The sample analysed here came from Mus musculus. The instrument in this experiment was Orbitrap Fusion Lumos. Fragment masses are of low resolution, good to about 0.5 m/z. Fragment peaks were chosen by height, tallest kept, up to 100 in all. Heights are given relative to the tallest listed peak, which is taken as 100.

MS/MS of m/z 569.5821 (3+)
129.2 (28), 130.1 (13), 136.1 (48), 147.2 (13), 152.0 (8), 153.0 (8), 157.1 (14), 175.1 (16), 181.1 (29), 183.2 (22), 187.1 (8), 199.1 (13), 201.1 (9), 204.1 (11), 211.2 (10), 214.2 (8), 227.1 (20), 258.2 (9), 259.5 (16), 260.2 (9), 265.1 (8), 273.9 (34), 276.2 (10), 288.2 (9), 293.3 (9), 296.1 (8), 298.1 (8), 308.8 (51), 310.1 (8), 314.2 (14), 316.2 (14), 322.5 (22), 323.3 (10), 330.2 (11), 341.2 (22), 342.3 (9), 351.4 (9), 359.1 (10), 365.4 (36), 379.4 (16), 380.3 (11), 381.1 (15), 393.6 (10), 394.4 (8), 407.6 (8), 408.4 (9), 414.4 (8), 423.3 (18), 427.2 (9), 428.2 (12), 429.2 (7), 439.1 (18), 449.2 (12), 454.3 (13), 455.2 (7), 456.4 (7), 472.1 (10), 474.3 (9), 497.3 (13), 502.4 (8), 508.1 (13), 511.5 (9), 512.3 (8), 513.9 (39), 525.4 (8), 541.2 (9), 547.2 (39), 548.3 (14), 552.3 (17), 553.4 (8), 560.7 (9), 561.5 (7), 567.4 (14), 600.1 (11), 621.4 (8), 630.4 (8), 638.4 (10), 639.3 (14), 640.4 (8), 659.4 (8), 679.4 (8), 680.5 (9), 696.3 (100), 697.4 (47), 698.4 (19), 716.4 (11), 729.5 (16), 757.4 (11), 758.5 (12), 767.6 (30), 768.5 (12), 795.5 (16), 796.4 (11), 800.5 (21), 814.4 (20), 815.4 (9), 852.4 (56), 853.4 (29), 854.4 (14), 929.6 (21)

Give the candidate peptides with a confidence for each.
GRS[+79.9663]PS[+79.9663]PLGVGSETFR 99%

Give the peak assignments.
  157.1 y(1)-H2O
  175.1 y(1)
  214.2 b(2)
  379.4 b(7)-H3PO4 2+
  381.1 b(3)
  407.6 b(8)-H3PO4 2+
  423.3 y(3)
  428.2 b(7) 2+
  547.2 b(5)-H3PO4
  548.3 b(5)-H3PO4 iso1
  552.3 y(4)
  553.4 y(4) iso1
  621.4 y(5)-H2O
  639.3 y(5)
  640.4 y(5) iso1
  679.4 y(6)-NH3
  696.3 y(6)
  697.4 y(6) iso1
  795.5 y(7)
  814.4 b(8)-H3PO4
  815.4 b(8)-H3PO4 iso1
  852.4 y(8)
  853.4 y(8) iso1

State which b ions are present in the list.
b2, b3 and b7.